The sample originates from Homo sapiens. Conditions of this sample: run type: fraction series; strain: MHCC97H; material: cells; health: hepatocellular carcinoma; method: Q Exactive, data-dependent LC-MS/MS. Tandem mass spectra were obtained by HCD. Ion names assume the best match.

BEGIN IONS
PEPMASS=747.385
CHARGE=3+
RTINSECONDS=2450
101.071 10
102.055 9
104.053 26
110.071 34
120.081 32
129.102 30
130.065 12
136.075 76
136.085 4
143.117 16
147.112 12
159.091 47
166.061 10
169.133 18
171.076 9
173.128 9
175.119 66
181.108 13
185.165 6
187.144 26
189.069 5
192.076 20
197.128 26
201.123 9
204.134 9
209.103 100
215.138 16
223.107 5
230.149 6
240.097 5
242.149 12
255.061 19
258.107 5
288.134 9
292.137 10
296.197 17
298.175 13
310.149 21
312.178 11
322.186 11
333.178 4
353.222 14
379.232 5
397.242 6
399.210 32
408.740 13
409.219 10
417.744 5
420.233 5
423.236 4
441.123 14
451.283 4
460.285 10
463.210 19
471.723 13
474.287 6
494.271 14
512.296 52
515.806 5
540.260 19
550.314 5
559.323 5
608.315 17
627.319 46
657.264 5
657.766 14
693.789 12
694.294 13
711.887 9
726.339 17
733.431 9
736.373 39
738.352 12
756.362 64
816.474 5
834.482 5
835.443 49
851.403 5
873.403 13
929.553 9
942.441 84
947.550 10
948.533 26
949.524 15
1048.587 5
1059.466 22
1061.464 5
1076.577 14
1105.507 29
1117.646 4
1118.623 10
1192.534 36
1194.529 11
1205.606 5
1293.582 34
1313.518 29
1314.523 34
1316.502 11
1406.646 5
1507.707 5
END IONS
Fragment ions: {"175.119": "y1", "312.178": "y2", "399.210": "y3", "512.296": "y4", "627.319": "y5", "756.362": "y6", "942.441": "y7", "471.723": "y7²⁺", "1105.507": "y8", "1192.534": "y9", "1293.582": "y10", "1507.707": "y12", "209.103": "b2", "310.149": "b3", "733.431": "b7", "834.482": "b8", "417.744": "b8²⁺", "474.287": "b9²⁺", "738.352": "y6-H2O", "463.210": "y7-NH3²⁺", "292.137": "b3-H2O", "420.233": "b4-H2O", "816.474": "b8-H2O", "408.740": "b8-H2O²⁺", "929.553": "b9-H2O", "515.806": "b10-H2O²⁺", "1117.646": "b11-H2O", "1118.623": "b11-NH3", "559.323": "b11-H2O²⁺", "181.108": "a2", "169.133": "internal PV-CO", "173.128": "internal VT-CO", "187.144": "internal TL-CO", "197.128": "internal PV", "201.123": "internal VT", "215.138": "internal TL", "230.149": "internal TK", "296.197": "internal PVV", "397.242": "internal PVVT", "102.055": "imm(E)", "110.071": "imm(H)", "136.075": "imm(Y)", "159.091": "imm(W)"}
Possible sequences:
1) AHTKPVVTLTSYWEDISHR (prob. 0.99)
Modifications: none | Elemental formula: C101H154N28O30 | Theoretical neutral mass: 2239.1386 Da | Protein's organism: Homo sapiens | Neutral mass: 2239.133 Da | Stretches of unproven order: A1-H2, K4-V7